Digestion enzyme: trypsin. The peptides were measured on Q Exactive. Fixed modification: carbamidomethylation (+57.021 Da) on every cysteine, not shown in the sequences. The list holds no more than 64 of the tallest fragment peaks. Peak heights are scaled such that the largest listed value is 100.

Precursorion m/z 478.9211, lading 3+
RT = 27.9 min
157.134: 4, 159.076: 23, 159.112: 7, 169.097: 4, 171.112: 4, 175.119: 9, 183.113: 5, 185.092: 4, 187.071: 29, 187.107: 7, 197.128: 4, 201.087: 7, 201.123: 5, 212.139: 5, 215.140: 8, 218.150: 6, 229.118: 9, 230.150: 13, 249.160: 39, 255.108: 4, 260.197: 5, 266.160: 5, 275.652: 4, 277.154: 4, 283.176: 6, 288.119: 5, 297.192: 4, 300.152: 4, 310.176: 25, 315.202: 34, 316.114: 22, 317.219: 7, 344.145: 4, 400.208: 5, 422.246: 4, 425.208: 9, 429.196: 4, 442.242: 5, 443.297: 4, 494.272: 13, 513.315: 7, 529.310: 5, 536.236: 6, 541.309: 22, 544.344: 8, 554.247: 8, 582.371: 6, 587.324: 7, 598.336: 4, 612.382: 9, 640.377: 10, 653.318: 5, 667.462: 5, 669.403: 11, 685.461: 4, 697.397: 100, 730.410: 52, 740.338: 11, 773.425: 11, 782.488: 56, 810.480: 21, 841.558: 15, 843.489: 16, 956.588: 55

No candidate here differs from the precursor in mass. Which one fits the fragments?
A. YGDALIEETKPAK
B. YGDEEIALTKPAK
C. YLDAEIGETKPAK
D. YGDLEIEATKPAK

C. Matched b and y fragment ions: 4 for A, 5 for B, 8 for C and 4 for D.

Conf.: 99%
Labelled peaks: 201.12 -> y2-NH3; 218.15 -> y2; 249.16 -> a2; 277.15 -> b2; 288.12 -> int. GET; 297.19 -> y3-H2O; 300.15 -> int. LDA; 315.20 -> y3; 316.11 -> int. DAE; 422.25 -> y8 2+; 429.20 -> int. LDAE; 443.30 -> y4; 544.34 -> y5; 730.41 -> y7; 843.49 -> y8
Likely interfering peptide: DRGIVVGIK, 2+, precursor 478.80. Ions: 260.20 -> y2; 317.22 -> y3; 442.24 -> b4; 541.31 -> b5; 640.38 -> b6; 685.46 -> y7; 697.40 -> b7; 810.48 -> b8; 841.56 -> y8